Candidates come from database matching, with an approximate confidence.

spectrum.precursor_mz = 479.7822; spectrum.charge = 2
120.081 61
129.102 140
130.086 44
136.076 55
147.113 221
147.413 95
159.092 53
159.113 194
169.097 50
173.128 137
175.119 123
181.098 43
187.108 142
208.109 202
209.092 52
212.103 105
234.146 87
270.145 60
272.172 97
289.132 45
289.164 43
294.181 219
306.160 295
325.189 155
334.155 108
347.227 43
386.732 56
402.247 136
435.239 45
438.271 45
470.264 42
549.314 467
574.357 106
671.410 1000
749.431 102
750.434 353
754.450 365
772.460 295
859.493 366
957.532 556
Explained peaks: y1 = 147.113, y2 = 234.146, y3 = 347.227, y5 = 574.357, y6 = 671.410, y7 = 772.460, y7 2+ = 386.732, y8 = 859.493, b2 = 187.108, y1-H2O = 129.102, y1-NH3 = 130.086, y7-H2O = 754.450, b2-H2O = 169.097, b3-H2O = 270.145, a2 = 159.113, internal PN = 212.103, internal PNI = 325.189, internal PNIL = 438.271
Suggested sequence: VSTPNILSK
Assignment confidence: very high
Backbone bonds with an ion: 7 of 8; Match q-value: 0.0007; Species: Trichoplusia ni

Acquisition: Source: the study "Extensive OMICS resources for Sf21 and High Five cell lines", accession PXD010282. The study's record names Spodoptera frugiperda and Trichoplusia ni. The sample: strain: High Five; material: cells; extract: tryptic peptides, high pH reversed-phase prefractionated; method: MaxQuant Andromeda peak list, HCD FTMS. The protein sample was treated with trypsin for digestion. Fragments with a clear isotope pattern were recalculated as singly charged ions.